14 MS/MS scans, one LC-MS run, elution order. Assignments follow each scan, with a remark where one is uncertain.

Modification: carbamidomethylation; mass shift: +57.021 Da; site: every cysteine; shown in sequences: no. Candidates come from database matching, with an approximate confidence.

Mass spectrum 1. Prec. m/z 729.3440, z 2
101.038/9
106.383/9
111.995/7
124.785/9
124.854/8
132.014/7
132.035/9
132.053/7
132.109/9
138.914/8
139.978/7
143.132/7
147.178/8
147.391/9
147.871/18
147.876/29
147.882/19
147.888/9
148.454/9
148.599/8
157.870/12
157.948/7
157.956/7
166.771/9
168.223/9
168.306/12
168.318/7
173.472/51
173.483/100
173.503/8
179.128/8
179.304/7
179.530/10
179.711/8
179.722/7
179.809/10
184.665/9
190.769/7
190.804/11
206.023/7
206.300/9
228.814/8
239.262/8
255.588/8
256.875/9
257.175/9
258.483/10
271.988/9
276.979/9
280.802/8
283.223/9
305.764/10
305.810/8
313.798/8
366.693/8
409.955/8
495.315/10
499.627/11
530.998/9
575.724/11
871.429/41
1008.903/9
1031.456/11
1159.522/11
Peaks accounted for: y9 (871.429), y10 +C (1031.456), y12 +AG (1159.522)
Assignment: LGGAAGCPADAEAAAR
ID confidence: 0.60
Precursor neutral mass: 1456.673 Da

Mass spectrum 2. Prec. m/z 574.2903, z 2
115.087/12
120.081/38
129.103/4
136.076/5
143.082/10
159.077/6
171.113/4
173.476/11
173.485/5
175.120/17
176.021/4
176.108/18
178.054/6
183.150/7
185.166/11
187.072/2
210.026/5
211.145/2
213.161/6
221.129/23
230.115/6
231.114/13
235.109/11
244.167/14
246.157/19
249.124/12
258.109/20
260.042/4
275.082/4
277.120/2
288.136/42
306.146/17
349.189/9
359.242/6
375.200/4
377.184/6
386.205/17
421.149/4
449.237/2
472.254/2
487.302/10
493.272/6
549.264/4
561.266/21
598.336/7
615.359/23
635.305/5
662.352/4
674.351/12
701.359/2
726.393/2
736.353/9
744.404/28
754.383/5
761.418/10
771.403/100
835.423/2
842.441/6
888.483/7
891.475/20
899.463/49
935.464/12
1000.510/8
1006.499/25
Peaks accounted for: y1 +R (175.120), y2 +A (246.157), y3 +E (375.200), y5 +GE (561.266), y6 +L (674.351), y7 +P (771.403), y7(2+) (386.205), y8 +A (842.441), y9 +G (899.463), y10 +T (1000.510), b2 +FT (249.124), b3 +G (306.146), b4 +A (377.184), y7-NH3 (754.383), b2-H2O (231.114), b3-H2O (288.136), a2 (221.129), a4 (349.189), internal TG (159.077), internal LG (171.113), internal PL-CO (183.150), internal GE (187.072), internal PL (211.145), internal TGA (230.115), imm F (120.081)
Assignment: FTGAPLGEEAR
ID confidence: 0.99
Precursor error: -0.8 ppm | Precursor neutral mass: 1146.566 Da

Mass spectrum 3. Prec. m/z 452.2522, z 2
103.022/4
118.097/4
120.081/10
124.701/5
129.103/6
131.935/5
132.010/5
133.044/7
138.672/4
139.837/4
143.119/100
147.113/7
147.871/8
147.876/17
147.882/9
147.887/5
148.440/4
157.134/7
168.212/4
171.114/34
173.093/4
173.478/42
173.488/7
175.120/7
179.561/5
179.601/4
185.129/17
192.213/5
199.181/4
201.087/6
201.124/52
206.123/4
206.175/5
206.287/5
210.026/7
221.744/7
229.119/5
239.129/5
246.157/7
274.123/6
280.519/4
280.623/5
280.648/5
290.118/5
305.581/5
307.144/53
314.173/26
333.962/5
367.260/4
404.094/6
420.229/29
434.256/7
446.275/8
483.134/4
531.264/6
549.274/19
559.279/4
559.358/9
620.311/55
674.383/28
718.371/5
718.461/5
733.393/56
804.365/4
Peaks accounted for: y1 +K (147.113), y2 +C (307.144), y3 +L (420.229), y4 +E (549.274), y5 +A (620.311), y6 +I (733.393), b2 +AV (171.114), y1-H2O (129.103), y2-NH3 (290.118), y4-H2O (531.264), a2 (143.119), internal IA-CO (157.134), internal AE-CO (173.093), internal IA (185.129), internal AE (201.087), internal LC (274.123), internal IAE (314.173), imm C(cam) (133.044)
Assignment: AVIAELCK
ID confidence: 0.99
Precursor error: +0.3 ppm | Precursor neutral mass: 902.490 Da

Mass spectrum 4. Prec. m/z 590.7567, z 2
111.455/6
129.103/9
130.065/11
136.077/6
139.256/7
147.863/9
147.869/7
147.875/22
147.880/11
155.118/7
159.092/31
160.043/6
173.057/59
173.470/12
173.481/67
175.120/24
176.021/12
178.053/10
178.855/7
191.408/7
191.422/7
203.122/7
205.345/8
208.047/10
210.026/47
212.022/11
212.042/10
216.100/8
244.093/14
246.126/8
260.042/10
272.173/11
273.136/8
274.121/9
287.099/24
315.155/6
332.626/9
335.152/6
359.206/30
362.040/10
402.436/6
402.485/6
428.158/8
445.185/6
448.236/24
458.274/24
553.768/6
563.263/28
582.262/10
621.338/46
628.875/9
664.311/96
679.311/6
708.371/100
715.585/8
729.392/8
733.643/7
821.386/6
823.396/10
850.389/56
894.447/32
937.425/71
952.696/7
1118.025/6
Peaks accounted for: y1 +R (175.120), y2 +C (335.152), y3 +I (448.236), y4 +D (563.263), y5 +T (664.311), y6 +W (850.389), y7 +S (937.425), b2 +DG (173.057), b3 +A (244.093), a3 (216.100), imm W (159.092)
Assignment: DGASWTDICR
ID confidence: 0.99
Precursor error: +0.8 ppm | Precursor neutral mass: 1179.499 Da

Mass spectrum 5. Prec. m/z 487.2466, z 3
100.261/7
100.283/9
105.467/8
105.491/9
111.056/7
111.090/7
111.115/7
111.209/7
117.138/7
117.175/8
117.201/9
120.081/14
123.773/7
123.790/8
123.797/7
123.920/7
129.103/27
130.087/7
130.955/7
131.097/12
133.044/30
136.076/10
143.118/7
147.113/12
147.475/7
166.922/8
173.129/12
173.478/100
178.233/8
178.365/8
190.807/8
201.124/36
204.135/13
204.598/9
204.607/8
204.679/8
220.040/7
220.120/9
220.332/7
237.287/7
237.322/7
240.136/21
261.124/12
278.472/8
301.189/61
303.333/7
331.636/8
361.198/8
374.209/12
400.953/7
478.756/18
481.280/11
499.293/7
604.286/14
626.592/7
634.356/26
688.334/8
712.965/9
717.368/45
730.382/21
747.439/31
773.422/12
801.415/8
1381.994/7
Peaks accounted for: y1 +K (147.113), y2 +G (204.135), y3 +P (301.189), y5 +PT (499.293), b3 +IPY (374.209), b6 +INE (730.382), b7 +A (801.415), y1-H2O (129.103), y1-NH3 (130.087), y5-H2O (481.280), a7 (773.422), imm C(cam) (133.044), imm Y (136.076)
Assignment: IPYINEACPTPGK
ID confidence: 0.99
Precursor error: +0.2 ppm | Precursor neutral mass: 1458.718 Da

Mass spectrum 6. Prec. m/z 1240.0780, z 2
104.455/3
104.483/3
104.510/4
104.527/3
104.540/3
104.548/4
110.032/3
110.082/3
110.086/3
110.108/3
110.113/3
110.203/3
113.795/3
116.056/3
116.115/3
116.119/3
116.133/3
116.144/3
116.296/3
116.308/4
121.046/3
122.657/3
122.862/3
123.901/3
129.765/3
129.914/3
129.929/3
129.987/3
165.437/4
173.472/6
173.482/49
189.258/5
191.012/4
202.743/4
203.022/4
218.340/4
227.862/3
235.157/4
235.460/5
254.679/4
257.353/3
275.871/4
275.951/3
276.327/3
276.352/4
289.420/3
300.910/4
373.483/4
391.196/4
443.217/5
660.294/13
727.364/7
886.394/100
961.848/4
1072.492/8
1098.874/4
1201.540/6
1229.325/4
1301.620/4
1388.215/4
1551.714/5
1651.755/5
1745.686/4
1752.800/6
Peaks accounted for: y3 +SER (391.196), y6 +GPD (660.294), y8 +PE (886.394), y10 +SV (1072.492), y11 +E (1201.540), y15 (1651.755), y16 +T (1752.800), b4 (443.217), b8 (727.364)
Assignment: ALEEAGGVTTSYVESVPEGPDSER
ID confidence: 0.90
Precursor error: +0.7 ppm | Precursor neutral mass: 2478.141 Da

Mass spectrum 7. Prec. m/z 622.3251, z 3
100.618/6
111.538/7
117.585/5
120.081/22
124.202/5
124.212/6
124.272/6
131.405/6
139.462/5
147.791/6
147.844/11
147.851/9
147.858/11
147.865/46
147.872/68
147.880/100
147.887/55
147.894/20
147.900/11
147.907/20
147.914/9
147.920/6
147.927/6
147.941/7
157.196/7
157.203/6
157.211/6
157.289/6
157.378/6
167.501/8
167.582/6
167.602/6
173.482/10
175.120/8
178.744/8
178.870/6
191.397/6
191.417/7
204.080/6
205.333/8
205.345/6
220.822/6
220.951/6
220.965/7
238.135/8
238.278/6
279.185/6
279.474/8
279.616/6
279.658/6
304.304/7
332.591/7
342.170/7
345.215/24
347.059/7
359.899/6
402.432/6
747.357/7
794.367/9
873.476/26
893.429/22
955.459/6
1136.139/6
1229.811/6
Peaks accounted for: y3 +PTK (345.215), y9 (873.476), b7 (794.367), b8 +V (893.429)
Assignment: M(ox)PHVQGQVVGGATEIPTK
ID confidence: 0.55
Precursor neutral mass: 1863.953 Da

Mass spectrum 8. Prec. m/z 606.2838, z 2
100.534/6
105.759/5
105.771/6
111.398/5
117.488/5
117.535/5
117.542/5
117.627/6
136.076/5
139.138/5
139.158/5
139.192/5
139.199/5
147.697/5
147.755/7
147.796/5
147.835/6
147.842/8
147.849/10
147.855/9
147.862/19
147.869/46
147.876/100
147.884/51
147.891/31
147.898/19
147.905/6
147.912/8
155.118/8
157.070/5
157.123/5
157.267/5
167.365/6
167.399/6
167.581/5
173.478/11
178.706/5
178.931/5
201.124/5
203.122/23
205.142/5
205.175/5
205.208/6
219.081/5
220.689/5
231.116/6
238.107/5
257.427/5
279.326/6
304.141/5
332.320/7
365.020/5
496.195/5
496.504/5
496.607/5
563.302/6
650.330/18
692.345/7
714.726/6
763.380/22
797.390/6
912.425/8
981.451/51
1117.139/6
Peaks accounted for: y5 (563.302), y6 +E (692.345), y7 +A (763.380), y9 +SM (981.451), b2 +VM (231.116), a2 (203.122)
Assignment: VMSMAEGLMSR
ID confidence: 0.90
Precursor error: +1.8 ppm | Precursor neutral mass: 1210.553 Da

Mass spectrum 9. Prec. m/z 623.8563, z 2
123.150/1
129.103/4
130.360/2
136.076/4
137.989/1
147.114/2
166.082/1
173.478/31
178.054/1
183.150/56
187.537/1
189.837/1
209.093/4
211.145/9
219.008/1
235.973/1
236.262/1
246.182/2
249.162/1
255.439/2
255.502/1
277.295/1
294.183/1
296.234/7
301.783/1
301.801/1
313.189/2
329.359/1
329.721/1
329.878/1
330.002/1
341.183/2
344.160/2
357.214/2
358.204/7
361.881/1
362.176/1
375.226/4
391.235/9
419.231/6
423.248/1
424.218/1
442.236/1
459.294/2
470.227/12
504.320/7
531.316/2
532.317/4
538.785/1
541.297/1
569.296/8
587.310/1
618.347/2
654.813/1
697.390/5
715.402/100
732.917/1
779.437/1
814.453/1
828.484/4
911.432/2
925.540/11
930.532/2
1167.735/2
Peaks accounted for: y1 +K (147.114), y2 +V (246.182), y3 +E (375.226), y5 +GV (531.316), y6 +S (618.347), y7 +P (715.402), y7(2+) (358.204), y8 +I (828.484), y9 +P (925.540), b2 +(pyro)-QP (209.093), b4 +IP (419.231), b5 +I (532.317), y1-H2O (129.103), y3-H2O (357.214), y7-H2O (697.390), a3 (294.183), a4 (391.235), a5 (504.320), internal PI-CO (183.150), internal PI (211.145), internal PSGV (341.183), internal PSGVE (470.227), internal PSGVEV (569.296)
Assignment: (pyro)-QPIPIPSGVEVK
ID confidence: 0.99
Precursor error: +0.9 ppm | Precursor neutral mass: 1245.698 Da

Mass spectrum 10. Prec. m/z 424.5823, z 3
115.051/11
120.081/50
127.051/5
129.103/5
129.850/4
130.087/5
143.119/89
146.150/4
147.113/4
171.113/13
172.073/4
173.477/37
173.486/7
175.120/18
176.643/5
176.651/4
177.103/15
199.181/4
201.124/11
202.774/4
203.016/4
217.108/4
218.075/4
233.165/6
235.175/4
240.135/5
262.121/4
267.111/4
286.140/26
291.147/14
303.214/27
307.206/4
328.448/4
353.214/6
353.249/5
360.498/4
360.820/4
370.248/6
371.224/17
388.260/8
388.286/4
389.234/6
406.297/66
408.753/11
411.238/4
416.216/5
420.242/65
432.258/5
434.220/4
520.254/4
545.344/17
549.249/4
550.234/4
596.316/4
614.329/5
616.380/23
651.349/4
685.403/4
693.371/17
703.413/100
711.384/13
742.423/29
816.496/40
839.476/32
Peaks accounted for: y1 +R (175.120), y2 +K (303.214), y3 +E (432.258), y4 +L (545.344), y5 +A (616.380), y6 +S (703.413), y7 +L (816.496), y7(2+) (408.753), b2 +AV (171.113), y6-H2O (685.403), a2 (143.119), internal GDI (286.140)
Assignment: AVGDILSALEKR
ID confidence: 0.99
Precursor error: +0.4 ppm | Precursor neutral mass: 1270.725 Da
Likely also present: GGGFIPGIRPGDK, 3+, precursor 424.24. Ions: b2 (115.051), y1 (147.113), b3 (172.073), y4 (416.216), y7 (742.423), y8 (839.476)

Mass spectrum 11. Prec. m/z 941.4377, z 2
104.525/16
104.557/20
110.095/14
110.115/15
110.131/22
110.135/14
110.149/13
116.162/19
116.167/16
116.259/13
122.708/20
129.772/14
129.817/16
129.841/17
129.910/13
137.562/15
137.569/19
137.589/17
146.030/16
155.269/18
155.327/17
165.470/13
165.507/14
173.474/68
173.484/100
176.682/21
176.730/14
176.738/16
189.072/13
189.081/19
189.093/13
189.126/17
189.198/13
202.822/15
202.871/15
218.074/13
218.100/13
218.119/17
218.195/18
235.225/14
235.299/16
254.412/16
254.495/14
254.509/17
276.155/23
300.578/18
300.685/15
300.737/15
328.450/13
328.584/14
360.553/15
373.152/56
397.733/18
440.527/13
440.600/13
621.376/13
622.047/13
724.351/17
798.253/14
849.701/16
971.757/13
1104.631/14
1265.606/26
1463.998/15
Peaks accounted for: y2 +EK (276.155), y6 (724.351), y12 (1265.606), b3 +AWD (373.152)
Assignment: AWDLMGGEGQIGYDIEK
ID confidence: 0.90
Precursor error: -0.3 ppm | Precursor neutral mass: 1880.861 Da

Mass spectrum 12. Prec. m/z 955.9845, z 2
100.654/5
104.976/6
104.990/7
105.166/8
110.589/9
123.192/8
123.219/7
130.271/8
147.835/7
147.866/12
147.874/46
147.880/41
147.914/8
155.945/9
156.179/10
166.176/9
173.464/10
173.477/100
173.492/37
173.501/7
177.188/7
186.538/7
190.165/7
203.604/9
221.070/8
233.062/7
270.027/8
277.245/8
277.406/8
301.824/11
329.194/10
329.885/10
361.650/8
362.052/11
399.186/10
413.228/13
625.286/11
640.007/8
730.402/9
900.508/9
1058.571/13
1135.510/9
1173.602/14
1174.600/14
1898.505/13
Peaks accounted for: y3 +HTR (413.228), y6 +VAF (730.402), y8 +GL (900.508), y10 +TG (1058.571), y11 +D (1173.602), b6 (625.286), y11 13C (1174.600)
Assignment: (pyro)-QLLDDGLDTGGLVAFHTR
ID confidence: 0.90
Precursor error: +0.6 ppm | Precursor neutral mass: 1909.954 Da

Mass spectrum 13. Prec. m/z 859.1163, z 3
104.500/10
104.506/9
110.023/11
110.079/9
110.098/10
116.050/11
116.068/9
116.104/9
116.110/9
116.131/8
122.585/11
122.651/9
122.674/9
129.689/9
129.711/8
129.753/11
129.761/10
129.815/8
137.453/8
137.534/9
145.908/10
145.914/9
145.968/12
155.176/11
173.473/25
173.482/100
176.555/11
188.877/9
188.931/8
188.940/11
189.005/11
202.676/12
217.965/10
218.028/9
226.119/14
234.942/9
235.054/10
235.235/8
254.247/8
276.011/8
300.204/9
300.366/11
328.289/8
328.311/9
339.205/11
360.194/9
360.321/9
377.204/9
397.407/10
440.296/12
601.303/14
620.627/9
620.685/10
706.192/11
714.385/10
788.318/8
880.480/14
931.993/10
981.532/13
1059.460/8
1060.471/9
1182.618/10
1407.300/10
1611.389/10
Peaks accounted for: y3 +TEK (377.204), y8 (880.480), y9 +T (981.532), b6 (601.303), b7 +I (714.385)
Assignment: MVADALIPGAIVQDAETGAVLYTEK
ID confidence: 0.60
Precursor neutral mass: 2574.327 Da

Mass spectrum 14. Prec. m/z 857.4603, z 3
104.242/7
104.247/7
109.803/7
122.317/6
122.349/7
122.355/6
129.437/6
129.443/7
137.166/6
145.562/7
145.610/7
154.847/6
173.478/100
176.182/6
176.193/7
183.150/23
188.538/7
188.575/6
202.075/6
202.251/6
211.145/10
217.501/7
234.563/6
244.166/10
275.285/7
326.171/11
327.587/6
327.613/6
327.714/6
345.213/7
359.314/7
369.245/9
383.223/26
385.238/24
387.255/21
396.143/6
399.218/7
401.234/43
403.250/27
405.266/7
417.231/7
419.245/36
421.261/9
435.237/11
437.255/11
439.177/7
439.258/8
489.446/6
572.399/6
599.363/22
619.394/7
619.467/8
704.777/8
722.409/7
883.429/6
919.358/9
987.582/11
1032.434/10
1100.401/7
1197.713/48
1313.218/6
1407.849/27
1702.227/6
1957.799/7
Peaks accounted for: y2 +PK (244.166), y3 +T (345.213), y9 (987.582), y11 +PL (1197.713), y11(2+) (599.363), y13 +PI (1407.849), b9-H2O (919.358), b10-H2O (1032.434)
Assignment: EMSSESNATILPIPLDLLSTLTPK
ID confidence: 0.60
Precursor neutral mass: 2569.359 Da

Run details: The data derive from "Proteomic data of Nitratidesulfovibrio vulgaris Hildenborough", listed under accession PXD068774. Species sampled: Nitratidesulfovibrio vulgaris str. Hildenborough. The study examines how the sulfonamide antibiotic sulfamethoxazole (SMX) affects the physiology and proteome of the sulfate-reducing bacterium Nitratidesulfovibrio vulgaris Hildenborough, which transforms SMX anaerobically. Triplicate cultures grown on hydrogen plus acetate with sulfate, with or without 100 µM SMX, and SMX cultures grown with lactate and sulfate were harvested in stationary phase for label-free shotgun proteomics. Sample conditions: strain: Hildenborough DSM 644; material: whole cell pellet; treatment: no sulfamethoxazole; dose: 0 µM; medium: hydrogen, acetate, sulfate; time: day 31, late stationary phase; extract: tryptic digest of crude extract. Digest: trypsin. Precursors were fragmented using HCD; instrument: Orbitrap Fusion.